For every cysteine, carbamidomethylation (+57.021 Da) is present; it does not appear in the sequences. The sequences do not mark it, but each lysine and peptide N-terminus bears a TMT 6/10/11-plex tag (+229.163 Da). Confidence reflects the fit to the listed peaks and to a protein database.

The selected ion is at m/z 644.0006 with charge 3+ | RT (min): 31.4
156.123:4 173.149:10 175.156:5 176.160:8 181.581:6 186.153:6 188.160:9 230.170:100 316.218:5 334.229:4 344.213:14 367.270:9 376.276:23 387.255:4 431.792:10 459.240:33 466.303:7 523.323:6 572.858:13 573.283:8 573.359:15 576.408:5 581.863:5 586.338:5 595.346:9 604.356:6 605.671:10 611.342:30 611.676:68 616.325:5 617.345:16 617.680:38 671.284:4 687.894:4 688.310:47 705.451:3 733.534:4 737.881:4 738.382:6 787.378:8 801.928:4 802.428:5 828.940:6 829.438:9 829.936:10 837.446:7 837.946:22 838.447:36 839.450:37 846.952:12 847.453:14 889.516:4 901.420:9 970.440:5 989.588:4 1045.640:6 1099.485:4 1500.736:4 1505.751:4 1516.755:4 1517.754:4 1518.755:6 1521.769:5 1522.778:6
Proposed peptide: NDNDVNS[Phospho]EKK
Probability correct: 0.99
Chemical formula: C69[13C]12H136N18[15N]3O30P; Theoretical neutral mass: 1928.9813 Da; Mass error: -0.7 ppm; Backbone bonds with an ion: 9 of 9; From protein: Kelch domain-containing protein, putative (PF3D7_1468100, Q8IKF6); Protein positions: 1850-1859; Organism: Plasmodium falciparum; Order not shown by the fragments: none
Peak annotations:
- 230.17: tag ion
- 316.22: a1
- 344.21: b1
- 367.27: y2²⁺
- 376.28: y1
- 431.79: y3²⁺
- 459.24: b2
- 466.30: y4-H3PO4²⁺
- 523.32: y5-H3PO4²⁺
- 572.86: y6-H3PO4²⁺
- 573.28: b3
- 573.36: y6-H3PO4²⁺+i
- 611.34: parent-H3PO4³⁺
- 671.28: b4-NH3
- 688.31: b4
- 733.53: y2
- 787.38: b5
- 901.42: b6
- 970.44: b7-H3PO4
- 1045.64: y5-H3PO4
- 1099.49: b8-H3PO4

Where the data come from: Organism(s): Plasmodium falciparum 3D7. The sample: strain: 3D7 DiCre PP7-HA:loxP; material: schizonts (saponin-lysed parasite pellet); medium: RPMI 1640 with Albumax II in human erythrocytes; extract: SMOAC phosphopeptide enrichment, basic reversed-phase fractionation; tmt channels: vehicle (DMSO) vs rapamycin-induced PP7 disruption, 5 each; fraction: fraction 4. Protein cleavage by trypsin. MS/MS on Orbitrap Eclipse, fragmentation by HCD.